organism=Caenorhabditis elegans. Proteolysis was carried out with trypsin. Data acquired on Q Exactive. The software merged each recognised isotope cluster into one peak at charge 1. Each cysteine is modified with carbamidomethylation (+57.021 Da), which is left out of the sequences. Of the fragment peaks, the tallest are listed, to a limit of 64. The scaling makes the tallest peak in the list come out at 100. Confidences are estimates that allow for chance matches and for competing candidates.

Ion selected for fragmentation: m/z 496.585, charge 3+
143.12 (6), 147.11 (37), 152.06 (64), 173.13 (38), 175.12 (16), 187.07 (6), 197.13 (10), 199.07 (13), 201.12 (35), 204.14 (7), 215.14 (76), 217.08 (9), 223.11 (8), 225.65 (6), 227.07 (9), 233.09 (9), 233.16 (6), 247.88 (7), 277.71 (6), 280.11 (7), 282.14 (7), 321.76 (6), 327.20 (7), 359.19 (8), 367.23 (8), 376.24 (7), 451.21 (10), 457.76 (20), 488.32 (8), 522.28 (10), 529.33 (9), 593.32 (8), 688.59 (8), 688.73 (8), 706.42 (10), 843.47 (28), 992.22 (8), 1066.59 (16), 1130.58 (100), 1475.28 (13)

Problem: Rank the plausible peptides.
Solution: EDLSEAHIIM[Oxidation]SVK
Conf.: confident

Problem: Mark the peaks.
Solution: 147.11 y1; 217.08 a2; 227.07 b2-H2O; 457.76 y8++; 522.28 y9++; 529.33 y5-CH4SO; 593.32 y5; 706.42 y6; 843.47 y7; 1066.59 y10-CH4SO; 1130.58 y10

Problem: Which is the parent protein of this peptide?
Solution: Saccharopine dehydrogenase (aass-1, U4PFH6), residues 87 to 99.

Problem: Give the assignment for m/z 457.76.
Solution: m/z 457.76 = y8++; the last 8 residues (AHIIMSVK), charge 2+.

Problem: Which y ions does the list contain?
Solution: y1, y5, y6, y7, y8, y9 and y10.